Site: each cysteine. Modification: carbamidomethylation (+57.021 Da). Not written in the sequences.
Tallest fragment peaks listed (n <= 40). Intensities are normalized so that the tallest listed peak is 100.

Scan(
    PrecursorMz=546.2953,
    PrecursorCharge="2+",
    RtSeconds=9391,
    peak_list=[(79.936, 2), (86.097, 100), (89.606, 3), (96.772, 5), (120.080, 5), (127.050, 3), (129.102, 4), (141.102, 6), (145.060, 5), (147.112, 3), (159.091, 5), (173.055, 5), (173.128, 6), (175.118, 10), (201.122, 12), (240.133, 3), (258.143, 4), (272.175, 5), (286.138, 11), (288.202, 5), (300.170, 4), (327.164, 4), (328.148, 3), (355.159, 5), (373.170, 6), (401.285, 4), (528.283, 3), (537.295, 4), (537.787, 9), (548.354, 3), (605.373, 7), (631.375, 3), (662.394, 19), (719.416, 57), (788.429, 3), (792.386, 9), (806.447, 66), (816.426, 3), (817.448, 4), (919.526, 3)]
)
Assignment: GDLSGGGFLIR
Probability correct: 99%
Other candidates: nothing close
Modified residues: none; Molecular formula: C48H78N14O15; Calculated monoisotopic mass: 1090.5771 Da; Precursor error: -1.0 ppm; Explained intensity: 79%
Peak labels: 86.097 = imm(L/I); 120.080 = imm(F); 145.060 = a2; 173.055 = b2; 173.128 = internal LS-CO; 175.118 = y1; 201.122 = internal LS; 258.143 = a3; 286.138 = b3; 288.202 = y2; 355.159 = b4-H2O; 373.170 = b4; 401.285 = y3; 548.354 = y4; 605.373 = y5; 662.394 = y6; 719.416 = y7; 806.447 = y8; 919.526 = y9

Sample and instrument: Conditions of this sample: organism: Synechococcus; treatment: cyanophage infection. Proteins were digested with trypsin. Fragment spectra were generated by HCD and measured on Q Exactive.